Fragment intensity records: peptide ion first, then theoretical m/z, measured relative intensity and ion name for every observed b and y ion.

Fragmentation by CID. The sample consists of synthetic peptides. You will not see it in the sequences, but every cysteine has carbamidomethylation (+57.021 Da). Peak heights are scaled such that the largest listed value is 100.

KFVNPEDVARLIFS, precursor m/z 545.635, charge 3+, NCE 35
253.118 10 y2
465.240 2 b8^2
489.282 1 b4
578.809 2 b10^2
635.388 6 y5
691.893 100 b12^2
706.425 1 y6
765.427 16 b13^2

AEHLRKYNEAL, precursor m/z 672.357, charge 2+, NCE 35
338.146 11 b3
449.748 2 b7^2
451.230 7 b4
506.770 41 b8^2
571.291 37 b9^2
572.317 67 y9^2
607.331 100 b5
609.288 3 y5
636.838 4 y10^2
735.426 12 b6
737.383 6 y6
893.484 7 y7
898.489 10 b7
1006.568 8 y8
1012.532 6 b8
1141.575 1 b9
1143.627 1 y9

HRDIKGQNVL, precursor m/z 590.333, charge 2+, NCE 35
294.167 6 b2
409.194 11 b3
418.230 3 b7^2
475.252 11 b8^2
522.278 14 b4
524.786 100 b9^2
530.293 2 y5
650.373 21 b5
658.388 6 y6
707.395 2 b6
771.472 8 y7
835.453 6 b7
886.499 5 y8

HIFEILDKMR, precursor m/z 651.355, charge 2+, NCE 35
251.150 20 b2
306.159 2 y2
398.219 3 b3
434.254 33 y3
526.284 2 y8^2
527.261 8 b4
549.281 8 y4
582.826 19 y9^2
640.345 7 b5
662.365 9 y5
753.429 4 b6
775.449 11 y6
868.456 25 b7
904.492 14 y7
996.551 2 b8
1051.560 100 y8
1127.592 2 b9
1164.645 7 y9

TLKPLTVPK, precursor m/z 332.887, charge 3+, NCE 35
147.113 6 y1
172.121 2 y3^2
215.139 20 b2
222.644 6 y4^2
244.166 35 y2
277.189 18 b5^2
343.234 18 y3
377.247 6 b7^2
391.760 100 y7^2
425.773 2 b8^2
440.287 6 b4
444.282 24 y4
448.302 33 y8^2
553.371 6 b5
654.419 12 y6

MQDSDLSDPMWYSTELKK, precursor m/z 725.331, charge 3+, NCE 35
260.106 7 b2
353.211 1 y6^2
375.133 3 b3
388.292 1 y3
462.165 3 b4
517.334 2 y4
527.782 2 y8^2
577.192 5 b5
593.302 4 y9^2
618.382 3 y5
641.829 19 y10^2
690.276 6 b6
699.342 7 y11^2
705.414 5 y6
742.858 7 y12^2
777.308 2 b7
799.400 11 y13^2
856.914 9 y14^2
868.477 4 y7
892.335 6 b8
900.430 22 y15^2
957.943 100 y16^2
989.388 2 b9
1014.440 8 b17^2
1021.972 6 y17^2
1054.557 4 y8
1120.429 3 b10
1282.650 4 y10

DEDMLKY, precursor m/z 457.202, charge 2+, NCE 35
182.081 92 y1
245.077 47 b2
310.176 40 y2
360.104 28 b3
366.665 15 b6^2
399.689 1 y6^2
423.260 25 y3
491.144 16 b4
554.301 19 y4
604.228 90 b5
669.328 100 y5
732.323 77 b6

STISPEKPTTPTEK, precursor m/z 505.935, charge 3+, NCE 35
189.087 9 b2
302.171 2 b3
387.206 7 y7^2
389.203 6 b4
474.256 2 y4
486.256 1 b5
564.301 36 y10^2
575.304 1 y5
607.817 74 y11^2
615.298 1 b6
664.359 100 y12^2
676.351 1 y6
714.883 1 y13^2
773.404 4 y7

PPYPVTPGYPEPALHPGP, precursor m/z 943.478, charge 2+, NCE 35
270.145 3 y3
358.176 4 b3
407.204 3 y4
455.229 1 b4
457.740 1 y9^2
554.297 2 b5
616.309 2 y12^2
655.345 10 b6
688.378 13 y7
764.893 4 y15^2
809.419 100 b8
817.420 3 y8
846.425 10 y16^2
857.435 9 b16^2
885.946 12 b17^2
894.951 8 y17^2
914.473 9 y9
972.483 14 b9
1069.535 2 b10
1134.558 1 y11
1198.578 26 b11
1231.611 20 y12
1295.631 1 b12
1332.658 2 y13
1366.668 7 b13
1479.752 32 b14
1528.779 8 y15
1616.811 18 b15

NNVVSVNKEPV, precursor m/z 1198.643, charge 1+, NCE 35
472.277 1 y4
586.320 4 y5
613.330 1 b6
727.373 2 b7
772.420 4 y7
855.468 5 b8
871.488 2 y8
984.511 100 b9
1081.564 2 b10

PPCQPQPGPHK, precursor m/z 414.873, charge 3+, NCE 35
147.113 1 y1
268.153 21 y5^2
355.143 18 b3
381.224 9 y3
438.246 2 y4
483.202 53 b4
535.299 100 y5
548.753 5 b10^2
573.280 5 y10^2
580.255 3 b5
708.313 7 b6

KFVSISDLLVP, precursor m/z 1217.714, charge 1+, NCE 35
777.414 1 b7
890.498 3 b8
1003.582 12 b9
1102.651 100 b10